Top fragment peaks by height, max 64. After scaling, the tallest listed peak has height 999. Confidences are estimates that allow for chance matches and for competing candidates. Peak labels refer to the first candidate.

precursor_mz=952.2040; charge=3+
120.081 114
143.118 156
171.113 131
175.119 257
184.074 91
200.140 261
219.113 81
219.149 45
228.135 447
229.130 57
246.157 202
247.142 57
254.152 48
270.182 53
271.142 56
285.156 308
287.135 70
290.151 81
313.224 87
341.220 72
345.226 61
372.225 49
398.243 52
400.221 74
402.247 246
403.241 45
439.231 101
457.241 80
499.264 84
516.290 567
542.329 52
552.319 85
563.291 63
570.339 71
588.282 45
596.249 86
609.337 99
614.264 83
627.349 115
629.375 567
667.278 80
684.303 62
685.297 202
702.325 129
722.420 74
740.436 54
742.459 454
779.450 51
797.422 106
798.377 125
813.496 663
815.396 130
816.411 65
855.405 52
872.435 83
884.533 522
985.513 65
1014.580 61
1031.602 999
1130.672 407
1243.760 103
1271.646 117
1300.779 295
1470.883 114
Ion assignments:
175.119  y(1) +R
246.157  y(2) +A
345.226  y(3) +V
402.247  y(4) +G
516.290  y(5) +N
629.375  y(6) +L
742.459  y(7) +L
813.496  y(8) +A
884.533  y(9) +A
1031.602  y(10) +F
1130.672  y(11) +V
1243.760  y(12) +L
1300.779  y(13) +G
1470.883  y(15) +GI
228.135  b(2) +NL
285.156  b(3) +G
702.325  b(8)
872.435  b(10) +IG
985.513  b(11) +L
1271.646  b(15)
229.130  y(2)-17
499.264  y(5)-17
1014.580  y(10)-17
614.264  b(7)-17
685.297  b(8)-17
798.377  b(9)-17
855.405  b(10)-17
200.140  a(2)
143.118  int(LG-28)
171.113  int(LG)
219.113  int(FA)
270.182  int(GLV)
271.142  int(NGV)
287.135  int(GSAA)
290.151  int(FAA)
341.220  int(LLN)
398.243  int(LLNG)
120.081  Imm-F
Putative IDs:
* NLGMGSAAIGLTGAGIGIGLVFAALLNGVAR, probability 99%
Calculated monoisotopic mass: 2853.5899 Da
Precursor mass error: +0.1 ppm
Matched intensity: 81%
Cleavages seen: 20 of 30
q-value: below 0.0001
Protein: ATP synthase subunit 9, mitochondrial (oli, P00842)

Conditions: Biological source: Neurospora crassa. The sample: strain: FGSC 2489; genotype: wild type; medium: Vogel's salts, pre-grown on 2% sucrose; treatment: cellobiose; dose: 0.5%; time: 2 minute. The digestion used trypsin. Spectrometer: Q Exactive.